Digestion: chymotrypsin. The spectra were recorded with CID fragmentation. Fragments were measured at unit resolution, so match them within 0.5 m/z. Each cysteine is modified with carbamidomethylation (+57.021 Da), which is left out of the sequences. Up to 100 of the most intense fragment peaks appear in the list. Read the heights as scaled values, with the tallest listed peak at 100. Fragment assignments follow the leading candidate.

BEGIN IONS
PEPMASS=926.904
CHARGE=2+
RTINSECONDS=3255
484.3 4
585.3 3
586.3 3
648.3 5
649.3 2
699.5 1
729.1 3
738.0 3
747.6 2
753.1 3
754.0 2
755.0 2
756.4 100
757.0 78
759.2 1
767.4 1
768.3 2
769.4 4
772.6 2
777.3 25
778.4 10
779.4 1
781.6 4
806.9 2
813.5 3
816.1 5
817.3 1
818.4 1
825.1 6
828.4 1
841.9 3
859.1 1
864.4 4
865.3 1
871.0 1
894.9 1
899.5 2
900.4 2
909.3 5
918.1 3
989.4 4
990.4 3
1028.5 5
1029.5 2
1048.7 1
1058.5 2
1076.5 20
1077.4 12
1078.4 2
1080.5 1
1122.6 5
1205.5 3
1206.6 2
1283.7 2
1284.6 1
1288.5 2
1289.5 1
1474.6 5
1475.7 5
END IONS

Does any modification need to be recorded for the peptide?
No, nothing to report.

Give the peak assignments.
| m/z | ion |
|---|---|
| 648.3 | b5 |
| 649.3 | b5 13C |
| 777.3 | y7 or b6 |
| 864.4 | y8 |
| 865.3 | y8 13C |
| 989.4 | b8 |
| 990.4 | b8 13C |
| 1076.5 | y10 or b9 |
| 1205.5 | y11 |
| 1206.6 | y11 13C |
| 1288.5 | b11 |
| 1289.5 | b11 13C |
| 1474.6 | b13 |
| 1475.7 | b13 13C |

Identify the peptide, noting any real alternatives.
#1 YRQAEEPDSPDSVSSW | firm

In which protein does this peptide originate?
Ephrin type-B receptor 6 (EPHB6, O15197), residues 132 to 147.